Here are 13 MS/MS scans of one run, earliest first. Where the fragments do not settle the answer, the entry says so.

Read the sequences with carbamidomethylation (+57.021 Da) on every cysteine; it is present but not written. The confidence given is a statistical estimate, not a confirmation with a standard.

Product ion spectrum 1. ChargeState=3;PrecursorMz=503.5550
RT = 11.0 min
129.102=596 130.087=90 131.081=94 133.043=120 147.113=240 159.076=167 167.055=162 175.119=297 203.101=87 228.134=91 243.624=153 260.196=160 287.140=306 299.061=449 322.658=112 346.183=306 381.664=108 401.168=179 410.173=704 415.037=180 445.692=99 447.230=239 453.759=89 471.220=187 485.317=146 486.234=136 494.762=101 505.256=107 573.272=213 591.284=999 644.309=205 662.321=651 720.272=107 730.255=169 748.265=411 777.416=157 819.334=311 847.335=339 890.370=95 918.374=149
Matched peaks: [(175.119, "y1"), (346.183, "y3"), (447.230, "y4"), (591.284, "y6"), (662.321, "y7"), (748.265, "b7"), (847.335, "b8"), (918.374, "b9"), (243.624, "y5-H2O²⁺"), (573.272, "y6-H2O"), (287.140, "y6-H2O²⁺"), (644.309, "y7-H2O"), (322.658, "y7-H2O²⁺"), (730.255, "b7-H2O"), (720.272, "a7"), (131.081, "int(AS-CO)"), (159.076, "int(AS)"), (133.043, "immonium C(cam)")]
Possible sequences:
* GGCDRDSVASGTGNR, 90%
Calculated monoisotopic mass: 1507.6434 Da | Protein match: Uncharacterized protein (AXG93_2193s1040, A0A176VRI4) | Protein positions: 79-93 | Organism: Marchantia polymorpha | Specificity: one end was not made by the enzyme

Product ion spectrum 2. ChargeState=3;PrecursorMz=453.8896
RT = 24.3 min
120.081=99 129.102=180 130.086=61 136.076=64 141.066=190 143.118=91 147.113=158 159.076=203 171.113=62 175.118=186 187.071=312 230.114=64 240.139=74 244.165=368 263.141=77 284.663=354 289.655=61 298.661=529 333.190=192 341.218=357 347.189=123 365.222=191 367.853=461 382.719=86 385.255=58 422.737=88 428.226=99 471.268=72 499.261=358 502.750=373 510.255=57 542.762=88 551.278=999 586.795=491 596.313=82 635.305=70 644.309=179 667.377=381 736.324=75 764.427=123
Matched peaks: [(175.118, "y1"), (385.255, "y3"), (365.222, "y6²⁺"), (422.737, "y7²⁺"), (502.750, "y8²⁺"), (551.278, "y9²⁺"), (367.853, "y9³⁺"), (586.795, "y10²⁺"), (644.309, "y11²⁺"), (187.071, "b2"), (542.762, "y9-NH3²⁺"), (635.305, "y11-H2O²⁺"), (159.076, "a2"), (230.114, "a3")]
Possible sequences:
* ADAPCDTSRPLR picked at isotope +1, 99%
Calculated monoisotopic mass: 1357.6408 Da | Protein match: Protein SCAI (AXG93_3242s1120, A0A176WGX8) | Protein positions: 188-199 | Organism: Marchantia polymorpha

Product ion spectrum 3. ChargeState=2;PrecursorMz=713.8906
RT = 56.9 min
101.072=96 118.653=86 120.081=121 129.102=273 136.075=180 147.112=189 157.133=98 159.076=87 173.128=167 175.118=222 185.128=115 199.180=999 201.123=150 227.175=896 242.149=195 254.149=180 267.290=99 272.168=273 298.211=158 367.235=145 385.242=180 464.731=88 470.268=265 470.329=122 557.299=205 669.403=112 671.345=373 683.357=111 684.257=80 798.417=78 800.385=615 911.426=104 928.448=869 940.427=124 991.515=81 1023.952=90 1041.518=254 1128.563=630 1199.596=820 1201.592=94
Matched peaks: [(175.118, "y1"), (272.168, "y2"), (470.268, "y4"), (557.299, "y5"), (671.345, "y6"), (800.385, "y7"), (928.448, "y8"), (464.731, "y8²⁺"), (1041.518, "y9"), (1128.563, "y10"), (1199.596, "y11"), (227.175, "b2"), (298.211, "b3"), (385.242, "b4"), (911.426, "y8-NH3"), (367.235, "b4-H2O"), (199.180, "a2"), (157.133, "int(LA-CO)"), (159.076, "int(AS)"), (173.128, "int(SL-CO)"), (185.128, "int(LA)"), (201.123, "int(SL)"), (242.149, "int(LQ)"), (101.072, "immonium Q")]
Possible sequences:
* LLASLQENSPTPR picked at isotope +1, 99%
Calculated monoisotopic mass: 1424.7623 Da | Protein match: Sister chromatid cohesion protein (AXG93_3036s1100, A0A176W8L2) | Protein positions: 883-895 | Organism: Marchantia polymorpha

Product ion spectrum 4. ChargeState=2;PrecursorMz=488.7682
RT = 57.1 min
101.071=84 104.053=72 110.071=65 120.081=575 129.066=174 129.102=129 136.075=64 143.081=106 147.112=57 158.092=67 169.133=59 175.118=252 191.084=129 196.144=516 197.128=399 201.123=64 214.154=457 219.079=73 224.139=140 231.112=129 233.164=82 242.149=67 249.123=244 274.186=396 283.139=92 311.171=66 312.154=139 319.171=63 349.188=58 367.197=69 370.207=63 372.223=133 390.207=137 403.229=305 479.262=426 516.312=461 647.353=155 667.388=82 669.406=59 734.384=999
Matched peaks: [(175.118, "y1"), (274.186, "y2"), (403.229, "y3"), (516.312, "y4"), (647.353, "y5"), (734.384, "y6"), (242.149, "b2"), (158.092, "y1-NH3"), (224.139, "b2-H2O"), (311.171, "b3-H2O"), (312.154, "b3-NH3"), (101.071, "a1"), (214.154, "a2"), (479.262, "p-H2O²⁺"), (191.084, "int(SM-CO)"), (201.123, "int(IS)"), (219.079, "int(SM)"), (104.053, "immonium M")]
Possible sequences:
* QISMIEVR picked at isotope +1, 99%
Calculated monoisotopic mass: 974.5219 Da | Protein match: Nitrate reductase (AXG93_3217s1190, A0A176VXJ2) | Protein positions: 731-738 | Organism: Marchantia polymorpha

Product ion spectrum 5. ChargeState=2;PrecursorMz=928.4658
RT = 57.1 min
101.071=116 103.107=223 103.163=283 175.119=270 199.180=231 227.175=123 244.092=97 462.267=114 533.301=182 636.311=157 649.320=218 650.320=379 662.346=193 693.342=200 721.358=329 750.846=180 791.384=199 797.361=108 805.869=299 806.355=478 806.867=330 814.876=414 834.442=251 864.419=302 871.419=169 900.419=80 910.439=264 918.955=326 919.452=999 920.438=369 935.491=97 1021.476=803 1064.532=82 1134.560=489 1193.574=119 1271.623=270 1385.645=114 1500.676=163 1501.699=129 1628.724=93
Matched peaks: [(175.119, "y1"), (462.267, "y4"), (533.301, "y5"), (662.346, "y6"), (791.384, "y7"), (920.438, "y8"), (1021.476, "y9"), (1134.560, "y10"), (1271.623, "y11"), (636.311, "y11²⁺"), (1385.645, "y12"), (693.342, "y12²⁺"), (1500.676, "y13"), (750.846, "y13²⁺"), (1628.724, "y14"), (814.876, "y14²⁺"), (871.419, "y15²⁺"), (227.175, "b2"), (721.358, "b6"), (834.442, "b7"), (935.491, "b8"), (1064.532, "b9"), (1193.574, "b10"), (805.869, "y14-H2O²⁺"), (806.355, "y14-NH3²⁺"), (199.180, "a2"), (918.955, "p-H2O²⁺"), (919.452, "p-NH3²⁺"), (244.092, "int(QD)"), (101.071, "immonium Q")]
Possible sequences:
* LIQDNHLTEEEASSLR picked at isotope +1, 99%
Calculated monoisotopic mass: 1853.9119 Da

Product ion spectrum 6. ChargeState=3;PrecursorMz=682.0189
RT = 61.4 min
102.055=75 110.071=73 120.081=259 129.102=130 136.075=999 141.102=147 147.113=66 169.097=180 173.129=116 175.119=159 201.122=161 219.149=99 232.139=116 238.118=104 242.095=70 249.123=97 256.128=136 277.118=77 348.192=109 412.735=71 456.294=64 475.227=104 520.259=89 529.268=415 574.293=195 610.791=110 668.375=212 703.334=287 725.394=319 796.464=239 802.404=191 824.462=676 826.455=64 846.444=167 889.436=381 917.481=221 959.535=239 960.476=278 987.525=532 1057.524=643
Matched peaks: [(175.119, "y1"), (232.139, "y2"), (475.227, "y4"), (238.118, "y4²⁺"), (574.293, "y5"), (703.334, "y6"), (802.404, "y7"), (889.436, "y8"), (960.476, "y9"), (1057.524, "y10"), (529.268, "y10²⁺"), (456.294, "b4"), (668.375, "b6"), (725.394, "b7"), (824.462, "b8"), (412.735, "b8²⁺"), (987.525, "b9"), (520.259, "y10-H2O²⁺"), (120.081, "b2-NH3²⁺"), (796.464, "a8"), (959.535, "a9"), (141.102, "int(PA-CO)"), (169.097, "int(PA)"), (173.129, "int(VT-CO)"), (201.122, "int(VT)"), (256.128, "int(PAS)"), (102.055, "immonium E"), (136.075, "immonium Y")]
Possible sequences:
* RVVTPN(+0.98)GVYPASVEVNEGR, 98%
Calculated monoisotopic mass: 2043.0385 Da

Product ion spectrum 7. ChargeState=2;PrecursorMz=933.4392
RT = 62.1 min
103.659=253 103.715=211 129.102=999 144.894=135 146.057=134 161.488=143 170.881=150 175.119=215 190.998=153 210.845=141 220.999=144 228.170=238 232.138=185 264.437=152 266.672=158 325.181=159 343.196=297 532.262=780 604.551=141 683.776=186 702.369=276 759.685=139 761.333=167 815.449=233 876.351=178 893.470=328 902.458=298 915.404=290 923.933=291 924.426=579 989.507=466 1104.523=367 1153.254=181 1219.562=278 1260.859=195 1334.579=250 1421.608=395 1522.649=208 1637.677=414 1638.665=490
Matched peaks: [(175.119, "y1"), (232.138, "y2"), (532.262, "y4"), (702.369, "y6"), (815.449, "y7"), (989.507, "y9"), (1104.523, "y10"), (1219.562, "y11"), (1334.579, "y12"), (1421.608, "y13"), (1522.649, "y14"), (1637.677, "y15"), (228.170, "b2"), (343.196, "b3"), (761.333, "b7"), (876.351, "b8"), (325.181, "b3-H2O"), (923.933, "p-H2O²⁺"), (924.426, "p-NH3²⁺")]
Possible sequences:
* KVDTSDDDSSLGIWNGR picked at isotope +1, 99%
Calculated monoisotopic mass: 1863.8599 Da | Protein match: Prenylcysteine lyase domain-containing protein (AXG93_1054s1460, A0A176WMJ2) | Protein positions: 96-112 | Organism: Marchantia polymorpha

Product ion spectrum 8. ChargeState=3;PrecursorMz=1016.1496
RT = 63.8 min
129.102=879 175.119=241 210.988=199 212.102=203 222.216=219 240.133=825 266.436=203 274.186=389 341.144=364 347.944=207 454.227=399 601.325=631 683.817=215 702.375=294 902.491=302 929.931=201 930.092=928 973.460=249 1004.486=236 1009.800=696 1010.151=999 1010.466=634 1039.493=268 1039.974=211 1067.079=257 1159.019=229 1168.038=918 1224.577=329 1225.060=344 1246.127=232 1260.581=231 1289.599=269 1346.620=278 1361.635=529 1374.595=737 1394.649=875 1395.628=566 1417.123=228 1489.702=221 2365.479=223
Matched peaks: [(175.119, "y1"), (274.186, "y2"), (601.325, "y5"), (702.375, "y6"), (902.491, "y8"), (1361.635, "y13"), (1039.493, "y20²⁺"), (1168.038, "y23²⁺"), (1224.577, "y24²⁺"), (1394.649, "y27²⁺"), (1159.019, "y23-H2O²⁺"), (240.133, "b2-H2O"), (1009.800, "p-H2O³⁺"), (1010.151, "p-NH3³⁺"), (212.102, "int(PN)"), (341.144, "int(PNE)"), (454.227, "int(PNEI)")]
Possible sequences:
* EKPNEIGAEGAMEEAKTDGGETVTPTEVR picked at isotope +1, 90%
Calculated monoisotopic mass: 3044.4244 Da | Protein match: Pseudouridine synthase I TruA alpha/beta domain-containing protein (AXG93_221s1040, A0A176VP40) | Protein positions: 267-295 | Organism: Marchantia polymorpha

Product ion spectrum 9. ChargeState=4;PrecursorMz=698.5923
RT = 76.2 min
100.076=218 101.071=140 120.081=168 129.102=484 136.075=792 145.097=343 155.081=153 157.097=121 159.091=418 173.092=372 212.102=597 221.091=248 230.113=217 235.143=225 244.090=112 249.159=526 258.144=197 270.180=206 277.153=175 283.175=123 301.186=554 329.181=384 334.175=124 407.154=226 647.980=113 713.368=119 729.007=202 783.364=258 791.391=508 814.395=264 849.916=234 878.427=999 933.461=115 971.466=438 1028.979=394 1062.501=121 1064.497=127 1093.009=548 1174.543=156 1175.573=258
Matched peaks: [(933.461, "y8"), (1062.501, "y9"), (713.368, "y12²⁺"), (814.395, "y14²⁺"), (849.916, "y15²⁺"), (878.427, "y16²⁺"), (971.466, "y17²⁺"), (647.980, "y17³⁺"), (1028.979, "y18²⁺"), (1064.497, "y19²⁺"), (1093.009, "y20²⁺"), (729.007, "y20³⁺"), (1174.543, "y21²⁺"), (783.364, "y21³⁺"), (173.092, "b2"), (230.113, "b3"), (329.181, "b4"), (129.102, "y1-H2O"), (258.144, "y2-NH3"), (155.081, "b2-H2O"), (212.102, "b3-H2O"), (145.097, "a2"), (301.186, "a4"), (157.097, "int(GV)"), (221.091, "int(YG)"), (244.090, "int(GAD)"), (249.159, "int(LY-CO)"), (270.180, "int(GVL)"), (277.153, "int(LY)"), (334.175, "int(LYG)"), (407.154, "int(YGAD)"), (101.071, "immonium Q"), (136.075, "immonium Y"), (159.091, "immonium W")]
Possible sequences:
* ATGVLYGADWGASDHILESDKEAQQK picked at isotope +2, 99%
Calculated monoisotopic mass: 2788.3304 Da | Protein match: UspA domain-containing protein (AXG93_2584s1430, A0A176VGL5) | Protein positions: 48-73 | Organism: Marchantia polymorpha

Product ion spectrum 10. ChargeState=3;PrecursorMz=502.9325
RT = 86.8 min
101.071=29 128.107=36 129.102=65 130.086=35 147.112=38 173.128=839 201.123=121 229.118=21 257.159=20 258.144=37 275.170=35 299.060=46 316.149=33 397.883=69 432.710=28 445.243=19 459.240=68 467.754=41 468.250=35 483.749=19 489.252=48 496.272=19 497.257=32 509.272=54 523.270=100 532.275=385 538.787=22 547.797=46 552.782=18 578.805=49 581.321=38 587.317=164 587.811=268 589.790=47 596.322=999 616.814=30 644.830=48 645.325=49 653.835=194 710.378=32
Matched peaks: no ion series assigned
Possible sequences: unidentified

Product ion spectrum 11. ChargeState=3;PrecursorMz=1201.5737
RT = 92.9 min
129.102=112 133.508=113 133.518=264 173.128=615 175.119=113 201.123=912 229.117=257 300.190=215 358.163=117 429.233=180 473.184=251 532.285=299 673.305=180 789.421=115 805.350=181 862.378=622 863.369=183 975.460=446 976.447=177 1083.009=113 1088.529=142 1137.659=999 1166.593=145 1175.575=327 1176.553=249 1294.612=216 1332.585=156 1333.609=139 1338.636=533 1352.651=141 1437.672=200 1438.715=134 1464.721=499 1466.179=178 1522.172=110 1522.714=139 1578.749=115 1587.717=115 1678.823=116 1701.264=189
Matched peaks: [(805.350, "y7"), (862.378, "y8"), (975.460, "y9"), (1175.575, "y11"), (1338.636, "y12"), (201.123, "b2"), (300.190, "b3"), (429.233, "b4"), (673.305, "b6"), (129.102, "y1-H2O"), (173.128, "a2"), (229.117, "int(VE)"), (473.184, "int(VEED)")]
Possible sequences:
* TVVEEDPQDYRPYLCQGLVYSIIGEEAEAEK picked at isotope +2, 60%
* TVVEEDPQDYRPYLCQ(+0.98)GLVYSIIGEEAEAEK picked at isotope +1, 25%
Either deamidation, or the instrument picked a heavier isotope.

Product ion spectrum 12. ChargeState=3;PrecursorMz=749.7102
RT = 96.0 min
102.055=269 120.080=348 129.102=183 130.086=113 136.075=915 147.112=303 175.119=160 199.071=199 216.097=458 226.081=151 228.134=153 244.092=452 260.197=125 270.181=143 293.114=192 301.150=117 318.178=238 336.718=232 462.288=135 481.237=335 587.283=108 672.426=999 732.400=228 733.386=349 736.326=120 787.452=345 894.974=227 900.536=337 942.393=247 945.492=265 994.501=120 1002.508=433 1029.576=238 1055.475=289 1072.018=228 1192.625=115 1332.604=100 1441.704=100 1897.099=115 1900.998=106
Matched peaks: no ion series assigned
Possible sequences: unassigned

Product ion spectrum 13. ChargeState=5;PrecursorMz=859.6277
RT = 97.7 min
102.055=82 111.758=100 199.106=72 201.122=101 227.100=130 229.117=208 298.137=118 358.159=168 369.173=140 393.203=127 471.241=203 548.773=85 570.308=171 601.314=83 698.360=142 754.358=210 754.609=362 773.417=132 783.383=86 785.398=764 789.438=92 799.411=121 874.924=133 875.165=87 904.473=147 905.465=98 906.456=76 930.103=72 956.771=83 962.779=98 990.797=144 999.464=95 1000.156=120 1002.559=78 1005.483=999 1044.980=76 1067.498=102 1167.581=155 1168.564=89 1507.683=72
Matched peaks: [(601.314, "y5"), (785.398, "y7"), (393.203, "y7²⁺"), (930.103, "y26³⁺"), (1005.483, "y28³⁺"), (229.117, "b2"), (358.159, "b3"), (471.241, "b4"), (570.308, "b5"), (698.360, "b6"), (799.411, "b7"), (1167.581, "b11"), (201.122, "a2"), (199.106, "int(TP)"), (227.100, "int(PE)"), (298.137, "int(PEA)"), (369.173, "int(PEAA)"), (102.055, "immonium E")]
Possible sequences:
* VEELVQTPEAAIPEAVEEKVEEVVETPAAEAAIPSPVEEK with a calcium ion in place of two protons (+37.947 Da) (unlocalised), 40%

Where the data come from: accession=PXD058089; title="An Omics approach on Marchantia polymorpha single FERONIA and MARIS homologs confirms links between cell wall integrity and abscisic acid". The sample material stems from Marchantia polymorpha. The sample: run type: fraction series; material: thallus with rhizoids; pooled conditions: Tak-1, Tak-2, Mpfer-1, Mpmri-1; extract: strong cation exchange fractionation; fraction: SCX fraction 7. Digestion was done with trypsin. Instrument = Q Exactive Plus; fragmentation = HCD.